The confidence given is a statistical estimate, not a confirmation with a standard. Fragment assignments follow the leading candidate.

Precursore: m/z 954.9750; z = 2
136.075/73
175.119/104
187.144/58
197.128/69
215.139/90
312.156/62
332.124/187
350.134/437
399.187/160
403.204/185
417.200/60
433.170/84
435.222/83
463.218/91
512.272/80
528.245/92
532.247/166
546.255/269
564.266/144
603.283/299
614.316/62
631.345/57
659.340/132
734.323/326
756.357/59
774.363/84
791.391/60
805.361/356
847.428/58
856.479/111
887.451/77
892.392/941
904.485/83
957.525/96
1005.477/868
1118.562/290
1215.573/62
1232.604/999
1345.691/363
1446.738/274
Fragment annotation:
- 175.119: y1
- 187.144: internal LT-CO
- 197.128: internal LT-H2O
- 215.139: internal LT
- 332.124: b3-H2O
- 350.134: b3
- 403.204: y3
- 417.200: internal SDLT
- 435.222: a4
- 463.218: b4
- 532.247: y4
- 546.255: b5-H2O
- 564.266: b5
- 603.283: y5
- 659.340: b6-H2O
- 734.323: y6
- 774.363: b7-NH3
- 791.391: b7
- 805.361: y7
- 887.451: b8-NH3
- 892.392: y8
- 904.485: b8
- 1005.477: y9
- 1118.562: y10
- 1215.573: y11-NH3
- 1232.604: y11
- 1345.691: y12
- 1446.738: y13
Best candidate: FSDLTINLLSAMAENNR
Reliability: 99%
Precursor error: -3.0 ppm
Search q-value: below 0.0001
Organism: Nematostella vectensis
Order not shown by the fragments: F1-D3

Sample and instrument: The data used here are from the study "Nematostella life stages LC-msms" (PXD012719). The sample was sourced from Nematostella vectensis. Digestion: trypsin. These are HCD spectra acquired on Q Exactive.